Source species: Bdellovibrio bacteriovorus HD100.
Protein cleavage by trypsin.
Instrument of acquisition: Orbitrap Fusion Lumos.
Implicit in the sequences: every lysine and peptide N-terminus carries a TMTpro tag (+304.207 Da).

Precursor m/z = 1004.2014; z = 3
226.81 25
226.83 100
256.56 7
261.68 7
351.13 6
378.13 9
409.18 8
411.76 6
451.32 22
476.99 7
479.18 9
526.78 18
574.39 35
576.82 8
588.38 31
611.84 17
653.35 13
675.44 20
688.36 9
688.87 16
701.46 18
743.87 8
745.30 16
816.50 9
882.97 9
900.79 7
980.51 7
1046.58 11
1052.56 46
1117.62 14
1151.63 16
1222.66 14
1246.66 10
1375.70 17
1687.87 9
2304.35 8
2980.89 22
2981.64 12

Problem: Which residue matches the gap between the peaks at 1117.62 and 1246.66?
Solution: gap=129.04; residue=glutamate (E); residue mass=129.04

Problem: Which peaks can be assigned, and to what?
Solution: {"451.32": "y1+ +K", "588.38": "y2+ +H", "701.46": "y3+ +I", "816.50": "y4+ +D", "1046.58": "y6+ +TE", "1117.62": "y7+ +A", "1246.66": "y8+ +E", "1375.70": "y9+ +E", "688.36": "y9++", "1687.87": "y12+ +AIQ", "574.39": "b3+ +GIV", "675.44": "b4+ +T", "1052.56": "b7+ +FDD", "1151.63": "b8+ +V", "1222.66": "b9+ +A", "743.87": "y10-NH3++", "378.13": "FDD internal", "479.18": "TFDD internal"}

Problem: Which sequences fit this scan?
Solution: GIVTFDDVATAIQEEATEDIHK
Match probability: 0.99

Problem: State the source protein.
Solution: Magnesium transporter MgtE (mgtE, Q6MK67), residues 227 to 248.

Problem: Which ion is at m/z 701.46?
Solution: Peak at m/z 701.46, assigned y3+: the last 3 residues (IHK), charge 1+.

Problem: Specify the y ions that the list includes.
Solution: y1, y2, y3, y4, y6, y7, y8, y9 and y12.

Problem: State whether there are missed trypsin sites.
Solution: Zero.